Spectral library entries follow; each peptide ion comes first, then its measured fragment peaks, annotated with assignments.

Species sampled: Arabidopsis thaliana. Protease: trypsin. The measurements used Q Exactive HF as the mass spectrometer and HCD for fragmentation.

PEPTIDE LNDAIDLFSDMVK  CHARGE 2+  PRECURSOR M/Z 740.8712
(101.071,16%) (110.072,5%) (120.081,24%)[F immonium] (129.103,5%)[y1-H2O] (130.086,4%)[y1-NH3]
(136.076,13%) (147.113,14%)[y1] (175.119,7%) (183.114,19%) (187.144,6%)
(199.181,4%) (200.138,6%)[a2] (201.123,21%)[int ID-CO] (211.108,16%)[b2-NH3] (215.139,15%)
(228.134,43%)[b2] (229.118,16%)[int ID] (230.077,14%)[int ND] (242.150,3%) (246.182,5%)[y2]
(300.156,8%)[int DAI] (301.115,35%)[int NDA] (302.076,27%) (306.159,7%) (308.156,5%)
(329.108,6%) (343.161,63%)[b3] (347.142,7%) (357.177,6%) (369.176,30%)
(377.220,6%)[y3] (396.182,4%)[b4-H2O] (397.171,33%)[b4-NH3] (414.197,48%)[b4] (579.281,23%)[y5]
(617.292,10%) (618.310,17%)[y11-H2O++] (619.309,27%) (726.350,34%)[y6] (727.366,5%)
(732.391,6%) (754.644,5%) (808.343,5%) (839.424,19%)[y7] (845.481,5%)
(954.463,100%)[y8] (976.528,5%) (1067.542,55%)[y9] (1121.574,5%)[y10-NH3] (1122.601,7%)
(1123.590,5%) (1138.571,19%)[y10] (1139.592,6%) (1253.617,35%)[y11] (1367.642,16%)[y12]
Estimated probability: 99%

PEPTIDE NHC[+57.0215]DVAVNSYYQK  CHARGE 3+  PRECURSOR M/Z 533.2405
(110.071,7%)[H immonium] (120.081,5%) (129.102,19%)[y1-H2O] (130.086,9%)[y1-NH3] (136.076,40%)[Y immonium]
(143.118,10%) (147.113,14%)[y1] (175.119,5%) (202.082,5%)[int NS] (209.172,12%)
(214.119,5%)[int VN] (223.108,7%)[int SY-CO] (231.114,12%) (235.083,8%)[b2-NH3] (240.134,6%)
(249.124,26%) (251.102,4%)[int SY] (252.109,32%)[b2] (257.161,10%)[y2-H2O] (258.144,22%)[y2-NH3]
(264.087,4%)[b4++] (275.172,19%)[y2] (277.119,5%) (292.129,11%)[int YQ] (299.624,23%)
(301.974,5%) (304.162,4%) (313.621,4%)[b5++] (347.136,7%)[int NSY-H2O] (349.141,5%)[b6++]
(365.146,15%)[int NSY] (386.179,5%) (395.185,44%) (403.198,5%) (411.027,4%)
(412.138,10%)[b3] (433.205,4%) (438.002,8%) (438.234,29%)[y3] (486.988,32%)
(510.139,8%)[b4-NH3] (514.215,4%) (527.167,45%)[b4] (528.162,9%) (546.289,5%)
(598.241,11%)[a5] (601.297,18%)[y4] (609.207,8%)[b5-NH3] (626.235,61%)[b5] (669.271,8%)
(680.246,13%)[b6-NH3] (688.332,28%)[y5] (692.310,8%) (697.272,100%)[b6] (764.351,4%)
(768.330,4%) (784.358,8%)[y6-H2O] (785.349,19%)[y6-NH3] (789.363,28%) (796.338,12%)[b7]
(802.374,56%)[y6] (884.408,7%)[y7-NH3] (901.444,13%)[y7] (972.479,4%)[y8]
Estimated probability: 99%